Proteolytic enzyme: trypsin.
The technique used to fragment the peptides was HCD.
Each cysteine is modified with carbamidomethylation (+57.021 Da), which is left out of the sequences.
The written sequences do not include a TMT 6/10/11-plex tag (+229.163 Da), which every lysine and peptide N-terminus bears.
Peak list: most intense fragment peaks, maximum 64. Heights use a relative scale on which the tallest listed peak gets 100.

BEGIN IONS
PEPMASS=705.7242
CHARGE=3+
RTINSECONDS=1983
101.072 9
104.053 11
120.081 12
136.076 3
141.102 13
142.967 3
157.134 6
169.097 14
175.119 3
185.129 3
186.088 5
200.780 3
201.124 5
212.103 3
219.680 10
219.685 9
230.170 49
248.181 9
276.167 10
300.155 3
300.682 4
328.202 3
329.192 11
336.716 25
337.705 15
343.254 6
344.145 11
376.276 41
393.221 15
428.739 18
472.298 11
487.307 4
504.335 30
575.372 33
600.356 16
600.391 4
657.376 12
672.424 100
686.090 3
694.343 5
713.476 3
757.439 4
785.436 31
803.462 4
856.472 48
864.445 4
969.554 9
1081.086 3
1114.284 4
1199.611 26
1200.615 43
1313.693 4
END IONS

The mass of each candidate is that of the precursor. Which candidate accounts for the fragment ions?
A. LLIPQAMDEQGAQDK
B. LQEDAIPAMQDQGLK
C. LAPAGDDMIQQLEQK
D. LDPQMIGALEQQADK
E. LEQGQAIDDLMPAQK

Choice E (LEQGQAIDDLMPAQK).

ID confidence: 99%
Annotated peaks: 672.42: y4 | 230.17: intact tag | 856.47: b6 | 376.28: y1 | 575.37: y3 | 785.44: b5 | 504.34: y2 | 1199.61: b9 | 336.72: y4^2+ | 600.36: b3 | 169.10: internal-PA | 141.10: internal-PA-CO | 657.38: b4 | 104.05: immonium M | 344.15: internal-IDD | 472.30: b2 | 969.55: b7 | 101.07: immonium Q | 157.13: internal-AI-CO | 343.25: b1 | 186.09: internal-QG | 1313.69: y10-NH3 | 487.31: y2-NH3 | 803.46: y5 | 757.44: a5 | 185.13: internal-AI | 328.20: y4-NH3^2+ | 300.16: internal-AID